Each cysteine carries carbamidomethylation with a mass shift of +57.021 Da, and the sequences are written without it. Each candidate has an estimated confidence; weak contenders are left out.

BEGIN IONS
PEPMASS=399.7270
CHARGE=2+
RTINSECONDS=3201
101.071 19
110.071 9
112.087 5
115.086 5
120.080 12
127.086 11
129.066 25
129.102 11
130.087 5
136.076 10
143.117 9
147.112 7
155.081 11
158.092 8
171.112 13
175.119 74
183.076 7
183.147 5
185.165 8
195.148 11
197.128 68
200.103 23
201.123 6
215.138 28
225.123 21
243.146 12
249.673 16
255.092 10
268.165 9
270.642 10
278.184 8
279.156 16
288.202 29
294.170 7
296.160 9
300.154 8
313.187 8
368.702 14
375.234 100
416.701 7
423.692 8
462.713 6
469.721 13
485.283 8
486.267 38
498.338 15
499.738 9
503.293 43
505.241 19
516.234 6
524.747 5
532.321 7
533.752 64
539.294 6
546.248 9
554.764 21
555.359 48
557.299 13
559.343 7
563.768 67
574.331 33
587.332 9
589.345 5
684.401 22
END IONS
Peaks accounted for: 175.119 [y1 +R], 288.202 [y2 +L], 375.234 [y3 +S], 503.293 [y4 +Q], 574.331 [y5 +A], 225.123 [b2 +(pyro)-QL], 296.160 [b3 +A], 158.092 [y1-NH3], 485.283 [y4-H2O], 486.267 [y4-NH3], 243.146 [y4-H2O²⁺], 557.299 [y5-NH3], 279.156 [y5-NH3²⁺], 197.128 [a2], 268.165 [a3], 200.103 [internal AQ], 201.123 [internal SL], 313.187 [internal LAQ], 101.071 [immonium Q], 112.087 [immonium R-NH3]
Rank 1: (pyro)-QLAQSLR [99%]
Mods: cyclisation to pyroglutamate on the N-terminus; Chemical formula: C34H59N11O11; Intensity explained: 47%; Backbone bonds with an ion: 5 of 6; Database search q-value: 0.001; Observed mass: 797.439 Da

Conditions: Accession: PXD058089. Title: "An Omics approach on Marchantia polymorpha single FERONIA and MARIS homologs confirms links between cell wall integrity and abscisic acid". In terms of species, the sample is from Marchantia polymorpha. Recorded for this sample: run type: fraction series; material: thallus with rhizoids; pooled conditions: Tak-1, Tak-2, Mpfer-1, Mpmri-1; extract: strong cation exchange fractionation; fraction: SCX fraction 7. The proteins were cleaved with trypsin. The peptide ions were fragmented by HCD; the mass spectrometer was Q Exactive Plus.